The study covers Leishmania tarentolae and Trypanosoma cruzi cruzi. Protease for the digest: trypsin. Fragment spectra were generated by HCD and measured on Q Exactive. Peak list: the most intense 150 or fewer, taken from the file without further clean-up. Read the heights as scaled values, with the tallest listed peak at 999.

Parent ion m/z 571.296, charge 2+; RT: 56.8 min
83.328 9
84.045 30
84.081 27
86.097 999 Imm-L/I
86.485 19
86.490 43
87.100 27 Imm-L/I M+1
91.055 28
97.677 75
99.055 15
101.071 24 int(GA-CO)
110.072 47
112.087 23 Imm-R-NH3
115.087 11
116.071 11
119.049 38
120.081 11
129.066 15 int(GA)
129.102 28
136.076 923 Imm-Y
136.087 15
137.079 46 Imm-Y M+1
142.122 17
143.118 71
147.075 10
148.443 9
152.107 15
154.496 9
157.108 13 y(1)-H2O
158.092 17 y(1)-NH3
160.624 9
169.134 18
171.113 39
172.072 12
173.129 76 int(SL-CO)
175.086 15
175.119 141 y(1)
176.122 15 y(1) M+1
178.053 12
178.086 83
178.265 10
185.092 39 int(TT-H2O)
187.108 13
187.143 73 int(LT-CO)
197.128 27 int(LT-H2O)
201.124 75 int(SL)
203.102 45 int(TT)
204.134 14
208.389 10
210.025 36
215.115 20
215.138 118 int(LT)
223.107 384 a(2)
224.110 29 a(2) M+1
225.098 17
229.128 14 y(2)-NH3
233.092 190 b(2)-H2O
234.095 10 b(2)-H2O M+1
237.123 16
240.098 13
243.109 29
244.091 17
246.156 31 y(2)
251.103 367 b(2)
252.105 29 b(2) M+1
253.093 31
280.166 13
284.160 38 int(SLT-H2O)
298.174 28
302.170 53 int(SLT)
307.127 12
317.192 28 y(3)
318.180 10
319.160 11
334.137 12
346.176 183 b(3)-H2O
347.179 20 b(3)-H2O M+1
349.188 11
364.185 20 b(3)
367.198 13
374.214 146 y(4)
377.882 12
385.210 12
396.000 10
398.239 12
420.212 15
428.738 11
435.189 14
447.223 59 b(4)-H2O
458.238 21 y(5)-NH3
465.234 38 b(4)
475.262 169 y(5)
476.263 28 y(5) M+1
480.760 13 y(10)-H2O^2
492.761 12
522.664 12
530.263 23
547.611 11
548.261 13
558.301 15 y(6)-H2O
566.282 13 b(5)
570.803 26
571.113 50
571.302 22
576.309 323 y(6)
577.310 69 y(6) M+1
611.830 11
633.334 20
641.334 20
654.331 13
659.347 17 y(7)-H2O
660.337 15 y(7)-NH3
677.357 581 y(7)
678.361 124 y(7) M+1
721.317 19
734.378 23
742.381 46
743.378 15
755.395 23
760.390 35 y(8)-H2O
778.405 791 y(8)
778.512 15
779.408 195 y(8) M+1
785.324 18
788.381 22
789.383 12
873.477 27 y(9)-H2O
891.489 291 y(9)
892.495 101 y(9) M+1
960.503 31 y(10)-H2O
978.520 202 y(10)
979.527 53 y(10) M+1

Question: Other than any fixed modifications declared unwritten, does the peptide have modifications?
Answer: Nope.

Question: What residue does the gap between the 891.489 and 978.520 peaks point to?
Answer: It works out to 87.031, which fits serine (S) (residue mass 87.032).

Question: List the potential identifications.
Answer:
  YSLTTTTGAAR (confidence 99%)

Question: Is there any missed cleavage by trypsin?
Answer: Zero.

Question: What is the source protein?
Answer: Uncharacterized protein (LtaPh_3301000, A0A640KPW1, Leishmania tarentolae), residues 99 to 109.

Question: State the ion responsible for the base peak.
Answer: The signal at m/z 86.097 is annotated Imm-L/I: the immonium ion of leucine or isoleucine.